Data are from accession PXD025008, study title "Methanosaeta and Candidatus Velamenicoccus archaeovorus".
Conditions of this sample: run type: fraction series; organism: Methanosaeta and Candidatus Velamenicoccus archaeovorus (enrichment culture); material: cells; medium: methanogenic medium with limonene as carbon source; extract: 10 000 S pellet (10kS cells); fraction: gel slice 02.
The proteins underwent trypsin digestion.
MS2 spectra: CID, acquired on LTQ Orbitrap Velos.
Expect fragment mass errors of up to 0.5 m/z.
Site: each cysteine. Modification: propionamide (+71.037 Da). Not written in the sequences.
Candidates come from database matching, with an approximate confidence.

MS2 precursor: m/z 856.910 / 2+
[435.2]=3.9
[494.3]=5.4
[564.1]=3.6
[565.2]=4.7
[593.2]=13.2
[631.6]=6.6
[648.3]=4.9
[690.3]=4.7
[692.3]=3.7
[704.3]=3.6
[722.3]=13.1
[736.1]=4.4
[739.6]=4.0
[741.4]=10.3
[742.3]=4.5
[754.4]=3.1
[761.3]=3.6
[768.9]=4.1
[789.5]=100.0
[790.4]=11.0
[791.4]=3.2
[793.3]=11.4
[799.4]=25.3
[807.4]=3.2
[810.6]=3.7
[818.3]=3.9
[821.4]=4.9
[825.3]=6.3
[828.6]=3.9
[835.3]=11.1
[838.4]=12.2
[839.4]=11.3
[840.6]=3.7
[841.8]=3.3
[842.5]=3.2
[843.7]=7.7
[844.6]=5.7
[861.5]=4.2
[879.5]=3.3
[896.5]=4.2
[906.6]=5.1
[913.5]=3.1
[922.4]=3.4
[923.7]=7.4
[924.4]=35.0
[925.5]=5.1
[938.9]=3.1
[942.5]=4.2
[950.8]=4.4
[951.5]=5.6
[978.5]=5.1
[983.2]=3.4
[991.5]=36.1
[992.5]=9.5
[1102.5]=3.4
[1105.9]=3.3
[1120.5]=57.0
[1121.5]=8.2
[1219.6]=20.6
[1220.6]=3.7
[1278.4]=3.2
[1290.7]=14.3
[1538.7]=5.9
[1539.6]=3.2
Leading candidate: AYGMAVEMAPQEFIR - 0.99
Mods: none; Molecular formula: C76H117N19O22S2; Share of listed intensity explained: 63%; Residues whose order the peaks leave open: Y2-M4, M8-A9, Q11-E12, F13-I14
Interpreted peaks:
435.2 → y3
494.3 → b5
593.2 → b6
692.3 → y5
704.3 → b7-H2O
722.3 → b7
789.5 → y6
790.4 → y6 13C
821.4 → y14²⁺
825.3 → a8
835.3 → b8-H2O
924.4 → b9
925.5 → b9 13C
991.5 → y8
992.5 → y8 13C
1102.5 → y9-H2O
1120.5 → y9
1121.5 → y9 13C
1219.6 → y10
1220.6 → y10 13C
1278.4 → b12
1290.7 → y11
1538.7 → b14
1539.6 → b14 13C